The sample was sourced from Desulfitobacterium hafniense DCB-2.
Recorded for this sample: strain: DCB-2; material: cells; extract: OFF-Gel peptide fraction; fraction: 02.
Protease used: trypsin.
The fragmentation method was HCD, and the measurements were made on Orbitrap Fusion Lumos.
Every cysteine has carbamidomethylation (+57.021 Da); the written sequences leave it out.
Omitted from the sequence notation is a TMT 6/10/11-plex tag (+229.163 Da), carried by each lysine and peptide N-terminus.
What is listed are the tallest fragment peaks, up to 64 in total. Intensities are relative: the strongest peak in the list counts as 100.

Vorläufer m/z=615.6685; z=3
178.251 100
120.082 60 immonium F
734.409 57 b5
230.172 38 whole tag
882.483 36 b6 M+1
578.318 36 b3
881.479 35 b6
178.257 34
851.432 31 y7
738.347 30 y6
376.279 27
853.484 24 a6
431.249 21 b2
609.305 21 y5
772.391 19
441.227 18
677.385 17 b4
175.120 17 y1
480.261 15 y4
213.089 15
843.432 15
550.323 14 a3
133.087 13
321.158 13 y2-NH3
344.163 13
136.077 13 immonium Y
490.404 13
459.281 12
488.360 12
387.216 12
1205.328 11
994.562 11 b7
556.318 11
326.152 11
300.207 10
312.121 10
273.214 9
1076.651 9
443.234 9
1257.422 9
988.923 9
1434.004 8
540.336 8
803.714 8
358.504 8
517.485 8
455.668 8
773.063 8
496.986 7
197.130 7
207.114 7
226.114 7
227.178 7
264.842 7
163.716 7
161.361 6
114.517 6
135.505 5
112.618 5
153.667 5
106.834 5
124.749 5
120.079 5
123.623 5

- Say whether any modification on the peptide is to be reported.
  The answer is no.

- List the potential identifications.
    SNFVGFLLEEAAYR (0.99)

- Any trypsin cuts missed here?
  Zero missed sites.

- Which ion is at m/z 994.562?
  m/z 994.562 is b7: the first 7 residues (SNFVGFL), charge 1+.

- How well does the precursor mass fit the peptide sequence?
  The theoretical value, m/z 615.6630, yields a relative error of +9.0 ppm.

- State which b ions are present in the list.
  b2, b3, b4, b5, b6 and b7.